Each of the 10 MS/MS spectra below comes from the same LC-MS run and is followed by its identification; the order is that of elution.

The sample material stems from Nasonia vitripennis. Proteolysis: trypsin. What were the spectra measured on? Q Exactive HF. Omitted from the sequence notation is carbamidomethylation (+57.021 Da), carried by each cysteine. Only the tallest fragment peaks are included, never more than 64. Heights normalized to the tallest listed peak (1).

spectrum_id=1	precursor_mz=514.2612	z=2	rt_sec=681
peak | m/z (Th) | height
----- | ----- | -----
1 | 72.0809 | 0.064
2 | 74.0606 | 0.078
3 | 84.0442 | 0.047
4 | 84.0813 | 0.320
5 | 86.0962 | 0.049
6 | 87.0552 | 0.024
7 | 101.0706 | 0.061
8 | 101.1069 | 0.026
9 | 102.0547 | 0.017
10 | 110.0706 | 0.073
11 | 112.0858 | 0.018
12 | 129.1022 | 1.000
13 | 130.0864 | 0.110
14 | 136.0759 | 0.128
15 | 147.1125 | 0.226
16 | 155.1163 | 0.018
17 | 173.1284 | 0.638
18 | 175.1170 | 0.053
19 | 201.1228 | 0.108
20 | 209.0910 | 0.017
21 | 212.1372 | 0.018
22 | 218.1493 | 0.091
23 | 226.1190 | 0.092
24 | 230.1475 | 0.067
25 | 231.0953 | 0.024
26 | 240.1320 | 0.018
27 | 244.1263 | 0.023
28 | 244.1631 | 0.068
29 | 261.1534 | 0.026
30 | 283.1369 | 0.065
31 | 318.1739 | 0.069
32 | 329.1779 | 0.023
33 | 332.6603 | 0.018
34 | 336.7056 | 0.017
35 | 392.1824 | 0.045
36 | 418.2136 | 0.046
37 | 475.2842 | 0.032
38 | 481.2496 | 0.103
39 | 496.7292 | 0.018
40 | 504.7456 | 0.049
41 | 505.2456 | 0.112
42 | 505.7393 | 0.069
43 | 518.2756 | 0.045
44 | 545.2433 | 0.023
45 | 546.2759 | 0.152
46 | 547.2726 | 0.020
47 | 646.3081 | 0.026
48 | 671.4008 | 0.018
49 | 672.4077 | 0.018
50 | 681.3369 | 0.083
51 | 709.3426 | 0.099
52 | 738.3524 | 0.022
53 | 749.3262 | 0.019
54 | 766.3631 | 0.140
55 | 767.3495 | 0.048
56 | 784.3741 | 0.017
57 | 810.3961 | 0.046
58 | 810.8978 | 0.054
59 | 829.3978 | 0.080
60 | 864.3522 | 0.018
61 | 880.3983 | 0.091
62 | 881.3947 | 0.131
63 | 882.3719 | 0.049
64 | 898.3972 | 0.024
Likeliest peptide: RFNQYGNK selected as M+1
Assignment confidence: 0.98
Cleavages seen: 5 of 7 | From protein: Pseudouridylate synthase 7 homolog (A0A7M7G4L4)
Identified fragments: Q-17 immonium 84.0442, K-17 immonium 84.0813, N immonium 87.0552, Q immonium 101.0706, K immonium 101.1069, R-17 immonium 112.0858, y1-18 129.1022, y1-17 130.0864, Y immonium 136.0759, y1 147.1125, y2-17 244.1263, y2 261.1534, y3 318.1739, b3 418.2136, y4 481.2496, prec-18(2+) 504.7456, prec-17(2+) 505.2456, b4 546.2759, b5 709.3426, b6-17 749.3262, b6 766.3631, b7 880.3983, b7 13C 881.3947

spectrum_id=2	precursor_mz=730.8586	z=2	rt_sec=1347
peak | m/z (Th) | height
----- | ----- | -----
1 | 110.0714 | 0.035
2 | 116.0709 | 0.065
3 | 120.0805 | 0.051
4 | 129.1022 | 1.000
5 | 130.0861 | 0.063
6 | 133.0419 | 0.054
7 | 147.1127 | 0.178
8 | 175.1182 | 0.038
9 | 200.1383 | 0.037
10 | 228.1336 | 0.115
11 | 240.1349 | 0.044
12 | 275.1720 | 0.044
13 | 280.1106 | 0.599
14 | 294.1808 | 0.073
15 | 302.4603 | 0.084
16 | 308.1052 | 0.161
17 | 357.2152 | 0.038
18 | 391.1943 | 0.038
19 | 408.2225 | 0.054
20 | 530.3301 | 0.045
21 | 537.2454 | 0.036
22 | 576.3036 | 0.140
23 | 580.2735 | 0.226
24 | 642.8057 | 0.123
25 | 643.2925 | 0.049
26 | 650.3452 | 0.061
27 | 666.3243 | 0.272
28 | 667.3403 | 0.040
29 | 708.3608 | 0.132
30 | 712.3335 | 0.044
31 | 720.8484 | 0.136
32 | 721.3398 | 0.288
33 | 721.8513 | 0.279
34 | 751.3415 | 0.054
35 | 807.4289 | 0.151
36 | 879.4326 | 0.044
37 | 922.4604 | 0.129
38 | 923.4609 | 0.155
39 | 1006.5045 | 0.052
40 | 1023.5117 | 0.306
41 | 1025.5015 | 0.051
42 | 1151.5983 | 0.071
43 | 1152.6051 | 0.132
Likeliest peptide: CFKTDVKGDNFK selected as M+2
Assignment confidence: 0.99
Cleavages seen: 9 of 11 | From protein: Dipeptidyl peptidase 3 (100117644, A0A7M7H393)
Identified fragments: F immonium 120.0805, y1-18 129.1022, y1-17 130.0861, a1 133.0419, y1 147.1127, a2 280.1106, y2 294.1808, b2 308.1052, y3-17 391.1943, y3 408.2225, b4 537.2454, y10(2+) 576.3036, y5 580.2735, y6 708.3608, prec-18(2+) 720.8484, prec-17(2+) 721.3398, b6 751.3415, y7 807.4289, b7 879.4326, y8 922.4604, y8 13C 923.4609, y9 1023.5117, y10 1151.5983, y10 13C 1152.6051

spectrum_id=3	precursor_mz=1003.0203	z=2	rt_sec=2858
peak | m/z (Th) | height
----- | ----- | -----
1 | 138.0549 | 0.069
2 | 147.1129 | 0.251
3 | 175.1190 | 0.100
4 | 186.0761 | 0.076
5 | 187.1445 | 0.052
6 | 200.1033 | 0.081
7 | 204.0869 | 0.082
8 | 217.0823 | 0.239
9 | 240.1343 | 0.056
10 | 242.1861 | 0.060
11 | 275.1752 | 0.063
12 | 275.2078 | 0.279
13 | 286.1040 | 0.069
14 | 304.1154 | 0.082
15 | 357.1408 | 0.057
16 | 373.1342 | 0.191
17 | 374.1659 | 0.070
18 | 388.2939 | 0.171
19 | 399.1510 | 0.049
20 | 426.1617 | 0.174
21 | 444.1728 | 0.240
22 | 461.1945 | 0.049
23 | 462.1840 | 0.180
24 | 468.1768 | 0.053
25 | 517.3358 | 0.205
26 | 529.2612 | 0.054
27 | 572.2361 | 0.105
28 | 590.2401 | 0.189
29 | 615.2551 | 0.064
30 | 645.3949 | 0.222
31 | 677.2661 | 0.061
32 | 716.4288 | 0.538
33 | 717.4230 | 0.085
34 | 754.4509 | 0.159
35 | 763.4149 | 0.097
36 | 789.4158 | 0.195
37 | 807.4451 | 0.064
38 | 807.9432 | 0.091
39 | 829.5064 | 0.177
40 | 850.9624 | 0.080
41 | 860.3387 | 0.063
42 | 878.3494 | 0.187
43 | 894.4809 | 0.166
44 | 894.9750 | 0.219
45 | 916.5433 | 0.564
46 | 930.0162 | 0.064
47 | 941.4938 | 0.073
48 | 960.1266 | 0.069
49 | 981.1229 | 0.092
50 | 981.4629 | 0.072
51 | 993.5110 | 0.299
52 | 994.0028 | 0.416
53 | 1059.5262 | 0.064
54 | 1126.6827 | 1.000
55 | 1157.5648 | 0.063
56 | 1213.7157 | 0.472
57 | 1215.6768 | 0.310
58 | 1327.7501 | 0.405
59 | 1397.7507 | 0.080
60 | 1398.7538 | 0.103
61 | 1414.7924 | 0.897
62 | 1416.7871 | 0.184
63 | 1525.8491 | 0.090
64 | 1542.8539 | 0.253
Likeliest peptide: SESSAQSNSPISLAQEIKK selected as M+1
Assignment confidence: 0.99
Cleavages seen: 16 of 18 | From protein: Bifunctional glutamate/proline--tRNA ligase (A0A7M7QFY7)
Identified fragments: y1 147.1129, internal AQ 200.1033, b2 217.0823, internal IK 242.1861, y2 275.2078, b3-18 286.1040, b3 304.1154, b4-18 373.1342, internal SSAQ 374.1659, y3 388.2939, b5-18 444.1728, b5 462.1840, y4 517.3358, b6-18 572.2361, b6 590.2401, y5 645.3949, b7 677.2661, y6 716.4288, y14-17(2+) 763.4149, y15(2+) 807.4451, y15(2+) 13C 807.9432, y7 829.5064, y16(2+) 850.9624, b9-18 860.3387, b9 878.3494, y17(2+) 894.4809, y17(2+) 13C 894.9750, y8 916.5433, prec-18(2+) 993.5110, prec-17(2+) 994.0028, y10 1126.6827, y11 1213.7157, y12 1327.7501, y13-17 1397.7507, y13-17 13C 1398.7538, y13 1414.7924, y14 1542.8539

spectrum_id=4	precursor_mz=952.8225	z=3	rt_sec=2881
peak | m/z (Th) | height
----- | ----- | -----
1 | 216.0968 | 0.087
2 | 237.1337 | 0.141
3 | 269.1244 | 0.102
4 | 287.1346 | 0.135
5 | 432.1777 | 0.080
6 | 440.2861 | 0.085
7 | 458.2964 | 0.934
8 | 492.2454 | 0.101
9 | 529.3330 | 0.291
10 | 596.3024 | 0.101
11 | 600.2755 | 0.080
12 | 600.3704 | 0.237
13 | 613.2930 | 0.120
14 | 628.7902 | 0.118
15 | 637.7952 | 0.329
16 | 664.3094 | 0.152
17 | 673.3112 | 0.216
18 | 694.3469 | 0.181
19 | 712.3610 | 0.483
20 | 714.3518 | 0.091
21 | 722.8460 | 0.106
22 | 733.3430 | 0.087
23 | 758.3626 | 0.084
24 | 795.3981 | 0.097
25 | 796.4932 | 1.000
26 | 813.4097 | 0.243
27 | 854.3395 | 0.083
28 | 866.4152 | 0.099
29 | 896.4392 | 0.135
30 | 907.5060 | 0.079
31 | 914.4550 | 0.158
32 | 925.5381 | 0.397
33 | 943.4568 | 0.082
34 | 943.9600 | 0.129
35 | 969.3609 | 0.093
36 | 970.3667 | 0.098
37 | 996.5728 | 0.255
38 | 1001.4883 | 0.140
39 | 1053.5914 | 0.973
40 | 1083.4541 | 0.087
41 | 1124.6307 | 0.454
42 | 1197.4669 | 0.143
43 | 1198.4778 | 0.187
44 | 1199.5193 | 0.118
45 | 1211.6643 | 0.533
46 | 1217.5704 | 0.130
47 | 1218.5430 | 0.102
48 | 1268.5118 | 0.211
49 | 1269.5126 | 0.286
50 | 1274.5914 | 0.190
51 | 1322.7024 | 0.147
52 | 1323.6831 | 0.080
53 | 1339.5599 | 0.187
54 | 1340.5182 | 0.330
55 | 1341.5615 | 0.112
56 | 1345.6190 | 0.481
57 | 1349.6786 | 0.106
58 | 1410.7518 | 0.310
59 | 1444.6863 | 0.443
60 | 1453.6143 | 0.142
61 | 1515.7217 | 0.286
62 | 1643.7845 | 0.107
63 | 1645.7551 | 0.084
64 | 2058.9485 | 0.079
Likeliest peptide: HVSSTTVTTSSEGAVAQSAGAEPVAAPTLK selected as M+2
Assignment confidence: 0.99
Cleavages seen: 20 of 29 | From protein: Uncharacterized protein (A0A7M7G6K7)
Identified fragments: internal QS 216.0968, b2 237.1337, internal AQS-18 269.1244, internal AQS 287.1346, y4-18 440.2861, y4 458.2964, b10-18(2+) 492.2454, y5 529.3330, b12-18(2+) 600.2755, y6 600.3704, b6 613.2930, b13-18(2+) 628.7902, b13(2+) 637.7952, b14-18(2+) 664.3094, b14(2+) 673.3112, b7-18 694.3469, b7 712.3610, b15(2+) 722.8460, b16(2+) 758.3626, b8-18 795.3981, y8 796.4932, b8 813.4097, b9-18 896.4392, b9 914.4550, y9 925.5381, y10 996.5728, b10 1001.4883, y11 1053.5914, y12 1124.6307, y13 1211.6643, b12 1217.5704, b13 1274.5914, y14-17 1322.7024, b14 1345.6190, y15 1410.7518, b15 1444.6863, b16 1515.7217, b17 1643.7845, b22 2058.9485

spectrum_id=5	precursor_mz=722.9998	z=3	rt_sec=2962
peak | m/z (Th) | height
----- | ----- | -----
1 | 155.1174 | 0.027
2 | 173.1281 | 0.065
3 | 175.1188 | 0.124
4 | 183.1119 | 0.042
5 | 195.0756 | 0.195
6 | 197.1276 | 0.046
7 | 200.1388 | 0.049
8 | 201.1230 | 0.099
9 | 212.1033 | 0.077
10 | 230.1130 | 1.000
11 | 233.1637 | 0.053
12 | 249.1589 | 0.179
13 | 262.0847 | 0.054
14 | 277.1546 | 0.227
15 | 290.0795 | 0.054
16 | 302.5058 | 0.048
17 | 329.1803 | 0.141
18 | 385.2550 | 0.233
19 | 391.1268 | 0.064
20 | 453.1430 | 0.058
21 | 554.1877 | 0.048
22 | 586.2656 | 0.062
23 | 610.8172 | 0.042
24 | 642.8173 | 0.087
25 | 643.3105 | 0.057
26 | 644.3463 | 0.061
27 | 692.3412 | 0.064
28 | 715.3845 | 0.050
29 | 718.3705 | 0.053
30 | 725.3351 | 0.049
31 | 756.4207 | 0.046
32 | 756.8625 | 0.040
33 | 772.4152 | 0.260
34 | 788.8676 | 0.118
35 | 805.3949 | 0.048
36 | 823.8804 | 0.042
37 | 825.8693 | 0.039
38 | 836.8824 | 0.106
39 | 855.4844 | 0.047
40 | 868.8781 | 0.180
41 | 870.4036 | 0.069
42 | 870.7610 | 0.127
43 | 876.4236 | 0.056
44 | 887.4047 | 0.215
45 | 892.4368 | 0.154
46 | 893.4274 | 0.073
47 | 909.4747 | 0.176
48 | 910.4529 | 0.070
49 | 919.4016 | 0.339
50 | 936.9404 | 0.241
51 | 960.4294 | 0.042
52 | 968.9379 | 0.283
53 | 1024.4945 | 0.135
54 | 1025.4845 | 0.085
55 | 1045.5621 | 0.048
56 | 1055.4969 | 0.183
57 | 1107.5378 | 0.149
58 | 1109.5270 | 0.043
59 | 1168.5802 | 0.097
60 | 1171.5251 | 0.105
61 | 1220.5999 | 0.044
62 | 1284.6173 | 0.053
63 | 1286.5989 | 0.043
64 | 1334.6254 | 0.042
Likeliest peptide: TQVTCEYIM[Oxidation]DHGACVPIR selected as M+1
Assignment confidence: 0.99
Cleavages seen: 13 of 17
Identified fragments: internal VT-28 173.1281, y1 175.1188, internal VT-18 183.1119, internal VP 197.1276, internal VT 201.1230, b2-18 212.1033, b2 230.1130, internal YI-28 249.1589, internal TC 262.0847, internal YI 277.1546, internal CE 290.0795, b3 329.1803, y3 385.2550, internal TCE 391.1268, internal CEY 453.1430, internal TCEY 554.1877, y10(2+) 586.2656, y11(2+) 642.8173, y5 644.3463, y6 715.3845, y13-64(2+) 756.8625, y7 772.4152, y13(2+) 788.8676, y14-64(2+) 836.8824, y14(2+) 868.8781, y15-64(2+) 887.4047, y8-17 892.4368, y8 909.4747, y15(2+) 919.4016, y16-64(2+) 936.9404, y16-17(2+) 960.4294, y16(2+) 968.9379, y9 1024.4945, y10-64 1107.5378, y10 1171.5251, y11 1284.6173

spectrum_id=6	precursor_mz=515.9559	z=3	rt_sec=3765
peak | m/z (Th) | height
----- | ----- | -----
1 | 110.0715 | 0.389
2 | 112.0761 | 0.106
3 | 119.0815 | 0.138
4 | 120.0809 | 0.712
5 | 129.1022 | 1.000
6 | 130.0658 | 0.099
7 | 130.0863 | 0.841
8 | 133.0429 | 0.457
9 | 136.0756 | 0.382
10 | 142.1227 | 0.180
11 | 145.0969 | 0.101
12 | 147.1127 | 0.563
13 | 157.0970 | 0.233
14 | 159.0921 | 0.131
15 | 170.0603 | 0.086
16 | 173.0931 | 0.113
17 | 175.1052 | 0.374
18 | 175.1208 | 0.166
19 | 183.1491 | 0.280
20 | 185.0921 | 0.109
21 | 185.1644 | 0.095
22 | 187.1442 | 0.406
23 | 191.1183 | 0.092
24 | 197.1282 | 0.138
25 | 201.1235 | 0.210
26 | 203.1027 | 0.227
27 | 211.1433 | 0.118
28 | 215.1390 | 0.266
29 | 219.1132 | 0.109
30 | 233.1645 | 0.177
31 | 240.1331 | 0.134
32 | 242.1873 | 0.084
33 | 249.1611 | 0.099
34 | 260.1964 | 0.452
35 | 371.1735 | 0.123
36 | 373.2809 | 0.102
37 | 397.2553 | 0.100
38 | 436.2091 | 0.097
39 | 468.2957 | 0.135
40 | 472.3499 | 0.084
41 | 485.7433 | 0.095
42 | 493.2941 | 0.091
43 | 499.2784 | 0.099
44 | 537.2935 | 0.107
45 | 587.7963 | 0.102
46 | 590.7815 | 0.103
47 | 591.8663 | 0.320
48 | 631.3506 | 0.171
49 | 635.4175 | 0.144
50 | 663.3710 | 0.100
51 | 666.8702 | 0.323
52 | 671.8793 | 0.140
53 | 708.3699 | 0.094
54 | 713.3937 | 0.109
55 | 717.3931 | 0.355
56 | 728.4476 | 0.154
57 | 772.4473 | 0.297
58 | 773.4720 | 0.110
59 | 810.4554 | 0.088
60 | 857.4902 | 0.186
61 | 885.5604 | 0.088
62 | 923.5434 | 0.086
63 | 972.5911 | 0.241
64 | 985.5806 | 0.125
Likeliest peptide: TTCPLSLHYVILK selected as M+1
Assignment confidence: 0.99
Cleavages seen: 9 of 12 | From protein: RING-type domain-containing protein (100123136, A0A7M7GBP8)
Identified fragments: H immonium 110.0715, y1-18 129.1022, y1-17 130.0863, C(cam) immonium 133.0429, Y immonium 136.0756, y1 147.1127, a2 175.1052, b2-18 185.0921, y3(2+) 187.1442, b2 203.1027, y2-18 242.1873, y2 260.1964, internal CPL 371.1735, y3 373.2809, y4 472.3499, y10(2+) 591.8663, y5 635.4175, y11-17(2+) 663.3710, y11(2+) 671.8793, y12-18(2+) 713.3937, y7 885.5604, y8 972.5911

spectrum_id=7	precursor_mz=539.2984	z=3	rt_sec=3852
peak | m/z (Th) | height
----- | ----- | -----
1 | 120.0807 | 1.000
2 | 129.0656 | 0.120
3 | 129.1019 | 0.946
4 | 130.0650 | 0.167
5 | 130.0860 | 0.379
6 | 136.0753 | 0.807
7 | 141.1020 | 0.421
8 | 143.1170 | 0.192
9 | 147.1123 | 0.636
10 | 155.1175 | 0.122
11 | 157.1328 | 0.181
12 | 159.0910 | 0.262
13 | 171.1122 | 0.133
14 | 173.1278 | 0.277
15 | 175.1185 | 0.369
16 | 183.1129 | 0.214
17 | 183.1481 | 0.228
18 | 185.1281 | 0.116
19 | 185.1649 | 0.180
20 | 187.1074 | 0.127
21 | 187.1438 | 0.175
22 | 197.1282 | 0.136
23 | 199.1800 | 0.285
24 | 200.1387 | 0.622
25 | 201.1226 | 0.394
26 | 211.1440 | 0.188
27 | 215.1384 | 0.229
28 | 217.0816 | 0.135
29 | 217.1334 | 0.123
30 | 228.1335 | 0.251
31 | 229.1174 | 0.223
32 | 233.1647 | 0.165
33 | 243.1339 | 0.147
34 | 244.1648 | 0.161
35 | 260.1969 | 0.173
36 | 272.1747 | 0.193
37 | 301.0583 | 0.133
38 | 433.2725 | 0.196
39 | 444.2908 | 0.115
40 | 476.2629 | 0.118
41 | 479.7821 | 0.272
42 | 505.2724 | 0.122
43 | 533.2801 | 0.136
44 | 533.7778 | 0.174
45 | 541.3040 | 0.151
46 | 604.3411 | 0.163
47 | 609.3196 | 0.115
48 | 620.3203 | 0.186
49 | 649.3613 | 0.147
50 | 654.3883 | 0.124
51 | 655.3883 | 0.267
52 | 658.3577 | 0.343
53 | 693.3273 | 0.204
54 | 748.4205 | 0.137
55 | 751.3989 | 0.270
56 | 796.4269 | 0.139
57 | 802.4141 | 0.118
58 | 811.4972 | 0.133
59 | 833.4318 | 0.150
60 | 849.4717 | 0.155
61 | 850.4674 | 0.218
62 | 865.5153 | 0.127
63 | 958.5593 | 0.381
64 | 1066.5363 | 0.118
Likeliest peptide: IWDLEPLKSGESIK selected as M+1
Assignment confidence: 0.99
Cleavages seen: 7 of 13
Identified fragments: y1-18 129.1019, y1-17 130.0860, y1 147.1123, W immonium 159.0910, y2 260.1969, a2 272.1747, y9(2+) 479.7821, prec-17(3+) 533.2801, y6 620.3203, y12-18(2+) 649.3613, y12(2+) 658.3577, y7 748.4205, y13(2+) 751.3989, y9 958.5593

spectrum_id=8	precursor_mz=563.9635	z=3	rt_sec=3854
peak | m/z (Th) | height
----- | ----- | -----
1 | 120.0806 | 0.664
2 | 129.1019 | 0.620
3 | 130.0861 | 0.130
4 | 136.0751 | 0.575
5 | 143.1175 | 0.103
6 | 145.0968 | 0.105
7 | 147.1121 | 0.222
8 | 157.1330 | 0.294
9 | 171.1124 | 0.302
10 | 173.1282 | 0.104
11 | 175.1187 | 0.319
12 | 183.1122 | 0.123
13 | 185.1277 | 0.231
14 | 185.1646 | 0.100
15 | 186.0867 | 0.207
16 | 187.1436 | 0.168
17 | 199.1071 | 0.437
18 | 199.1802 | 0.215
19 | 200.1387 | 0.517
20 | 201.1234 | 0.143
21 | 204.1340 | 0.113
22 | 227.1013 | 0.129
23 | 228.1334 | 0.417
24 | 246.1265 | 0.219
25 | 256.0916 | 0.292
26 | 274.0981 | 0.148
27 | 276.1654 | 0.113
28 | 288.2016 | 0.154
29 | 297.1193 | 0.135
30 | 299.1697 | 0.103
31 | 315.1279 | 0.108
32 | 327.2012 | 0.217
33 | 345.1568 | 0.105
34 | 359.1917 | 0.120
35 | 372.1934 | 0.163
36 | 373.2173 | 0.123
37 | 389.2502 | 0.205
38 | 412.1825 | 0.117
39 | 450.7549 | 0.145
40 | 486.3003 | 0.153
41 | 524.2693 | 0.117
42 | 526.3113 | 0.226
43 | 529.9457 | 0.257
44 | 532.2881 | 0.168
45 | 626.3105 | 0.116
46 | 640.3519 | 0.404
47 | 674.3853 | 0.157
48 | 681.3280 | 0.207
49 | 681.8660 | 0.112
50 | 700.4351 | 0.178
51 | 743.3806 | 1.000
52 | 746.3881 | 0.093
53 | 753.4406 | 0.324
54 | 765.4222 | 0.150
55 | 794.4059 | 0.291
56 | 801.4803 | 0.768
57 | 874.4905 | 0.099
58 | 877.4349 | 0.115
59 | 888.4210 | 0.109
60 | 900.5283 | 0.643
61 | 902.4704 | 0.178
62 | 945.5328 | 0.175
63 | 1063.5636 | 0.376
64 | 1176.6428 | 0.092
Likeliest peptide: TPEGQIYFLNHLTR selected as M+1
Assignment confidence: 0.98
Cleavages seen: 11 of 13
Identified fragments: F immonium 120.0806, Y immonium 136.0751, a2 171.1124, y1 175.1187, b2 199.1071, y2 276.1654, internal EGQ-18 297.1193, internal GQI 299.1697, internal EGQ 315.1279, y3 389.2502, internal PEGQ 412.1825, y7(2+) 450.7549, y4 526.3113, y13(3+) 529.9457, y8(2+) 532.2881, b6 626.3105, y5 640.3519, y6 753.4406, y13(2+) 794.4059, y8 1063.5636, y9 1176.6428

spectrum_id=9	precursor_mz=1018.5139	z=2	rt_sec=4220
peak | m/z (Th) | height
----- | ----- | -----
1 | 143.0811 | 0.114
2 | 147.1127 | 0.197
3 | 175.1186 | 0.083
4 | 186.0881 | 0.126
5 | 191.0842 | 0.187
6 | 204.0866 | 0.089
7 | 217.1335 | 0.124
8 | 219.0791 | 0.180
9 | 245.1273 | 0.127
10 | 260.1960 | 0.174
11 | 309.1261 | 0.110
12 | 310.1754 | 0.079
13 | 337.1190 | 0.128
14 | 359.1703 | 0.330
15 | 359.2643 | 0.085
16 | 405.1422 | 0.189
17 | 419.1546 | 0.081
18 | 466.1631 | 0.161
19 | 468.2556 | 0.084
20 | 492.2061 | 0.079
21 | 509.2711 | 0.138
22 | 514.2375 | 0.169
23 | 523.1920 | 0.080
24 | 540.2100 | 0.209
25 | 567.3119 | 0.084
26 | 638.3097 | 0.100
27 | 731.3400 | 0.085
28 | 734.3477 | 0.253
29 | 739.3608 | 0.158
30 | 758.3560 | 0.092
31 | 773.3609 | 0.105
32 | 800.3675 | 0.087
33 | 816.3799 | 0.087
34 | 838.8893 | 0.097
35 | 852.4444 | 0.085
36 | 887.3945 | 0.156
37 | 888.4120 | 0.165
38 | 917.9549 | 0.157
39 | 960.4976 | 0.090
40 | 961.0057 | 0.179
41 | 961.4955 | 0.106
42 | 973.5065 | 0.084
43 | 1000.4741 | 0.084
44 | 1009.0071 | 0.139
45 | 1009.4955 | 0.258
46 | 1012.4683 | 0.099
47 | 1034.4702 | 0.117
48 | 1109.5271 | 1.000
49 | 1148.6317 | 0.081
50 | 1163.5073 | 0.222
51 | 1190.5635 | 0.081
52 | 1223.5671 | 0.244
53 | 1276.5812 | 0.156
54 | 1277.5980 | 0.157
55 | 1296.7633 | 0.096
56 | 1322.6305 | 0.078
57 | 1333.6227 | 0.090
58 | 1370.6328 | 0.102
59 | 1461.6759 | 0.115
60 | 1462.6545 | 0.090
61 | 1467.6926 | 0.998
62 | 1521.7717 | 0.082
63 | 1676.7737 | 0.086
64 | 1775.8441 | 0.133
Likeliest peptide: DRNQPFEFELGQSQVIK selected as M+1
Assignment confidence: 0.99
Cleavages seen: 12 of 16
Identified fragments: y1 147.1127, y2 260.1960, y3 359.2643, b4 514.2375, b12(2+) 731.3400, b6 758.3560, b14(2+) 838.8893, b7 887.3945, b15(2+) 888.4120, y16(2+) 960.4976, y16(2+) 13C 961.0057, prec-18(2+) 1009.0071, prec-17(2+) 1009.4955, b8 1034.4702, y10 1148.6317, b9 1163.5073, b10 1276.5812, b11 1333.6227, b12 1461.6759, y13 1521.7717, b14 1676.7737, b15 1775.8441

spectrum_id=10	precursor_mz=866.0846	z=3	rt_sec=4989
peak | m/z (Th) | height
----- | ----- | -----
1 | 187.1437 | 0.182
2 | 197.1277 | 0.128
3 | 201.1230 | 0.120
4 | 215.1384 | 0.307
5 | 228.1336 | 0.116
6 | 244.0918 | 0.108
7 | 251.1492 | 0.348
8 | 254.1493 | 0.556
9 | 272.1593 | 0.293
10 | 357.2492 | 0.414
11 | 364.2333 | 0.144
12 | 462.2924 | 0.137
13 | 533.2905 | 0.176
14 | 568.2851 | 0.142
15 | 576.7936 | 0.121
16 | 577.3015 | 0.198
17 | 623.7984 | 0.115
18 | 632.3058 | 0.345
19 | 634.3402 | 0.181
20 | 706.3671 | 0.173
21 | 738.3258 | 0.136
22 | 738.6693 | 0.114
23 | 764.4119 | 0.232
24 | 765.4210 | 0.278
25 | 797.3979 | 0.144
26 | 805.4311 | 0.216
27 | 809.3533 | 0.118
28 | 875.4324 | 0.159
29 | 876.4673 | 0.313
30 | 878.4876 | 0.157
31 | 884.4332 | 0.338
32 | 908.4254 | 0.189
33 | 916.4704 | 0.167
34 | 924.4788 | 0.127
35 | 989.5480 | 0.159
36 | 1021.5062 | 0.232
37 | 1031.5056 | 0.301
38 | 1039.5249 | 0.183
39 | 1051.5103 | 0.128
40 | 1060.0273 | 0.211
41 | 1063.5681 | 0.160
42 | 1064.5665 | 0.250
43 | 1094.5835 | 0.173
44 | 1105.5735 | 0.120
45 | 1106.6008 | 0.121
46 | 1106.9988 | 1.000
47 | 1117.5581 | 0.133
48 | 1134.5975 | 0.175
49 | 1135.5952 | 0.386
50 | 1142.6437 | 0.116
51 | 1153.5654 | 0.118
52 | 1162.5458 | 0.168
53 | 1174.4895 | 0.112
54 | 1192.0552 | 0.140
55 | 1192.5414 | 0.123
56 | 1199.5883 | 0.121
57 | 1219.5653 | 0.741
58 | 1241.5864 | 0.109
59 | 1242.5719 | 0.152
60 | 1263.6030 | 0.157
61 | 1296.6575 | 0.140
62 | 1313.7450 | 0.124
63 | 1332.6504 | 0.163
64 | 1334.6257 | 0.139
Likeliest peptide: TPGTWEHVINQIGMFSYTGLSEK selected as M+1
Assignment confidence: 0.95
Cleavages seen: 12 of 22 | From protein: Aspartate aminotransferase (100120655, A0A7M7HB28)
Identified fragments: a3 228.1336, internal TGL-18 254.1493, internal TGL 272.1593, y5 533.2905, b10(2+) 568.2851, b11-17(2+) 623.7984, b11(2+) 632.3058, y6 634.3402, y7 797.3979, b7 809.3533, y8 884.4332, b8 908.4254, b9 1021.5062, y9 1031.5056, b10-18 1117.5581, y10 1162.5458, y11 1219.5653, b11 1263.6030, y12 1332.6504